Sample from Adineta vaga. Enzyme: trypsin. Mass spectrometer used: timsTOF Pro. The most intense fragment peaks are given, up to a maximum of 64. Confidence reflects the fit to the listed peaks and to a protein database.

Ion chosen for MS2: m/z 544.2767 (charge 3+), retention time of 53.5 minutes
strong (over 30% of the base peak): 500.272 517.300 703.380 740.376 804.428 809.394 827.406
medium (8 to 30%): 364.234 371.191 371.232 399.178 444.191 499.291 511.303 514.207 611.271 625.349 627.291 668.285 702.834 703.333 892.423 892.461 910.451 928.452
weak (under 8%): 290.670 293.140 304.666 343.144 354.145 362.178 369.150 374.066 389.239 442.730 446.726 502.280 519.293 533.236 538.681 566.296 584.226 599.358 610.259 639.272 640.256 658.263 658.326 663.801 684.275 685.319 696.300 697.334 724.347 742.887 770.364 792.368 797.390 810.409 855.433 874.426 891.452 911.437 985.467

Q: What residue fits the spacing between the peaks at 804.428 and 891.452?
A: The step is 87.024; serine (S) has residue mass 87.032 and matches it.

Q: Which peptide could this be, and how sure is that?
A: LIHFNDSTWQELK [99%]

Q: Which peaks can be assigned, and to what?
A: 304.666 b5-17^2 | 362.178 b6-17^2 | 364.234 b3 | 371.191 int QEL | 371.232 y3-18 | 389.239 y3 | 399.178 int HFN | 444.191 int WQE | 499.291 y4-18 | 500.272 y4-17 | 511.303 b4 | 514.207 int HFND | 517.300 y4 | 625.349 b5 | 702.834 y11^2 | 703.333 y11^2 iso1 | 703.380 y5 | 740.376 b6 | 804.428 y6 | 809.394 b7-18 | 827.406 b7 | 874.426 y7-17 | 891.452 y7 | 910.451 b8-18 | 911.437 b8-17 | 928.452 b8